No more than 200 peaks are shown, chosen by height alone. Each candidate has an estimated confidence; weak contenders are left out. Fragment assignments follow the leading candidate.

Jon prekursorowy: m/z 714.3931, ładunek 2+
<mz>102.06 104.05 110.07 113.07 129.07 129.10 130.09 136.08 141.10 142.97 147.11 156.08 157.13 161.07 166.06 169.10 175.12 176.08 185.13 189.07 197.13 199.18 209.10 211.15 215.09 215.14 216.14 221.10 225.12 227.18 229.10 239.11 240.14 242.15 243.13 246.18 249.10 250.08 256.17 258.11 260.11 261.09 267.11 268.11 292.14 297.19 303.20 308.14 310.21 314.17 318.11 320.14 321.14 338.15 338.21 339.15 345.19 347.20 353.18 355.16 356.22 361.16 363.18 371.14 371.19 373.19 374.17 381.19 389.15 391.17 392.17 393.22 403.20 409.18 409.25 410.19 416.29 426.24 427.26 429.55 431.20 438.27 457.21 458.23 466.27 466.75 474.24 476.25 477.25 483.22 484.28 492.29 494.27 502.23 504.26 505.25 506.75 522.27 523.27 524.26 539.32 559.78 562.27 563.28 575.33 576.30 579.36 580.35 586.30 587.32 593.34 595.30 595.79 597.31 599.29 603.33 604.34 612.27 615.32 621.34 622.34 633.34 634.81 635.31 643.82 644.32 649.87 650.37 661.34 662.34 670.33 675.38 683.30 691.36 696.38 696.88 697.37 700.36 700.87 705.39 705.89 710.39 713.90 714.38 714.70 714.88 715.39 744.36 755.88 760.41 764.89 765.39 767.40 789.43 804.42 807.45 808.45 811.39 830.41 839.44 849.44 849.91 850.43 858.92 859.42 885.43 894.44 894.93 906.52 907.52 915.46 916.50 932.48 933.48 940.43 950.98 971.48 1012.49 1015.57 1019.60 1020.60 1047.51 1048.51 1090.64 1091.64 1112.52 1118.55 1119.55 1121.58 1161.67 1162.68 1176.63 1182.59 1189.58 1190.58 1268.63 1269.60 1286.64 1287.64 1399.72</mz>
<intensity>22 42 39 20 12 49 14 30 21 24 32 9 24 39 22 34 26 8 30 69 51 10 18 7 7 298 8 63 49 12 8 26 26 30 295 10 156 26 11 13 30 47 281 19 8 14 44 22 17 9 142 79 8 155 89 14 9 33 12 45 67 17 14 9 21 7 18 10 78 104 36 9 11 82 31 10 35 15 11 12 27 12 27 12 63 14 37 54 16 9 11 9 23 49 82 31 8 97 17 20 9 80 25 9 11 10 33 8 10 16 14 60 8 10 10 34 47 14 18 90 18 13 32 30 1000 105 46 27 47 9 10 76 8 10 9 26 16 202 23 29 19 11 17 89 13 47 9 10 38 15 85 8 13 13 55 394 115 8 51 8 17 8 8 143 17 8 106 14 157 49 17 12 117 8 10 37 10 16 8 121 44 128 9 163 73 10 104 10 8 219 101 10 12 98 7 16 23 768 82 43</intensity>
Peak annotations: 147.11 (y(1)); 246.18 (y(2)); 303.20 (y(3)); 416.29 (y(4)); 579.36 (y(5)); 710.39 (y(6)); 807.45 (y(7)); 906.52 (y(8)); 1019.60 (y(9)); 1090.64 (y(10)); 1161.67 (y(11)); 649.87 (y(12)^2+); 267.11 (b(2)); 338.15 (b(3)); 409.18 (b(4)); 522.27 (b(5)); 621.34 (b(6)); 849.44 (b(8)); 1012.49 (b(9)); 506.75 (b(9)^2+); 129.10 (y(1)-H2O); 130.09 (y(1)-NH3); 249.10 (b(2)-H2O); 320.14 (b(3)-H2O); 391.17 (b(4)-H2O); 504.26 (b(5)-H2O); 603.33 (b(6)-H2O); 102.06 (a(1)); 239.11 (a(2)); 381.19 (a(4)); 494.27 (a(5)); 593.34 (a(6)); 705.39 (prec-H2O^2+); 256.17 (int. AAL); 310.21 (int. LVP); 392.17 (int. PMY); 393.22 (int. HAAL); 505.25 (int. PMYL); 562.27 (int. PMYLG); 661.34 (int. PMYLGV); 104.05 (immonium M); 110.07 (immonium H); 136.08 (immonium Y); 268.11 (b(2) 13C); 321.14 (b(3)-H2O 13C); 339.15 (b(3) 13C); 410.19 (b(4) 13C); 523.27 (b(5) 13C); 580.35 (y(5) 13C); 622.34 (b(6) 13C); 650.37 (y(12)^2+ 13C); 662.34 (int. PMYLGV 13C); 705.89 (prec-H2O^2+ 13C); 808.45 (y(7) 13C); 907.52 (y(8) 13C); 1020.60 (y(9) 13C); 1091.64 (y(10) 13C); 1162.68 (y(11) 13C)
Interpretation: EHAALVPMYLGVK
P(correct): 0.99
Chemical formula: C66H106N16O17S
Theoretical neutral mass: 1426.7643 Da
Mass error: +5.2 ppm
Bonds covered: 12 of 12
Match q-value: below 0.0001

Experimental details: Sample species: Desulfofundulus sp. TPOSR. Recorded for this sample: strain: TPOSR (DSM 110707); genome: GCF_011393055.1; material: cells; treatment: lactate (20 mM) as electron donor; time: mid-exponential phase. The protease here was trypsin. Instrument used: Orbitrap Exploris 480. Fragmentation used: HCD.